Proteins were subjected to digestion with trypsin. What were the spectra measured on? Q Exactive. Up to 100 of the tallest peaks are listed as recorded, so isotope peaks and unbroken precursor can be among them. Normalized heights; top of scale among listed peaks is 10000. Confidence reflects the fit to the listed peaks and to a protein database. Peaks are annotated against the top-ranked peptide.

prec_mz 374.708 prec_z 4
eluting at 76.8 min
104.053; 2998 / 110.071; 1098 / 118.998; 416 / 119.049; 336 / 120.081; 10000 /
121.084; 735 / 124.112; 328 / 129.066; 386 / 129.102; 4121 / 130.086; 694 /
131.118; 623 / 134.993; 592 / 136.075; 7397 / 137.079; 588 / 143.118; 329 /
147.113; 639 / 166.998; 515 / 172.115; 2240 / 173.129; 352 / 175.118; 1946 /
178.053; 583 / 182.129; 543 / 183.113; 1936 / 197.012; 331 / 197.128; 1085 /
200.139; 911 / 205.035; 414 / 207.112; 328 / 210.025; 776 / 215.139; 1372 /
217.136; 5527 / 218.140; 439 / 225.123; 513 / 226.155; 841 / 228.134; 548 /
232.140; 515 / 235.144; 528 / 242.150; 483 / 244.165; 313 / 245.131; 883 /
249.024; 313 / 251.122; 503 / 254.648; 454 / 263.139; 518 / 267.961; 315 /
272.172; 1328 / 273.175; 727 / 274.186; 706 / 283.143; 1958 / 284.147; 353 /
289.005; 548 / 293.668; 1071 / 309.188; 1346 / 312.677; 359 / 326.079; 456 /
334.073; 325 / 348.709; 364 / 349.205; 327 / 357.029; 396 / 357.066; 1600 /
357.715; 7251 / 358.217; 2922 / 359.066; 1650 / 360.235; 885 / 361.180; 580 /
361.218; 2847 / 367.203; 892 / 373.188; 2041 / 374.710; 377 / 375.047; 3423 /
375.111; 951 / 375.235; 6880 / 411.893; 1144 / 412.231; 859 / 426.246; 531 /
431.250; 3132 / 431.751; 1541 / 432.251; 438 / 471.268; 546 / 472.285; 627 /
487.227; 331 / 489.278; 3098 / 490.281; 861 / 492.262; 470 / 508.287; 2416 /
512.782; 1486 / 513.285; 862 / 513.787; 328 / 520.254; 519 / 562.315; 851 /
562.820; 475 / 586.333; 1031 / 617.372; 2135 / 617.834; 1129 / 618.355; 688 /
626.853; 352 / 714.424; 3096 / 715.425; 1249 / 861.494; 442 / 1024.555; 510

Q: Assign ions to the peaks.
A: 147.11 (y1 +K); 360.24 (y3 +GR); 489.28 (y4 +E); 617.37 (y5 +K); 309.19 (y5^2+); 714.42 (y6 +P); 357.72 (y6^2+); 861.49 (y7 +F); 431.25 (y7^2+); 1024.56 (y8 +Y); 512.78 (y8^2+); 562.32 (y9^2+ +V); 245.13 (b2 +MI); 129.10 (y1-H2O); 130.09 (y1-NH3); 471.27 (y4-H2O); 348.71 (y6-H2O^2+); 349.21 (y6-NH3^2+); 617.83 (y10-NH3^2+); 217.14 (a2); 200.14 (int QV-CO); 226.16 (int PK); 228.13 (int QV); 235.14 (int VY-CO); 242.15 (int IQ); 263.14 (int VY); 104.05 (imm M); 120.08 (imm F); 136.08 (imm Y); 121.08 (imm F iso1); 137.08 (imm Y iso1); 218.14 (a2 iso1); 358.22 (y6^2+ iso1); 431.75 (y7^2+ iso1); 432.25 (y7^2+ iso2); 490.28 (y4 iso1); 513.29 (y8^2+ iso1); 513.79 (y8^2+ iso2); 562.82 (y9^2+ iso1); 715.43 (y6 iso1)

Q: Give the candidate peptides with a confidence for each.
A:
  MIQVYFPKEGRK | 99%

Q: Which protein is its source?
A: Small ribosomal subunit protein mS22 (MRPS22, P82650, Homo sapiens), residues 192 to 203.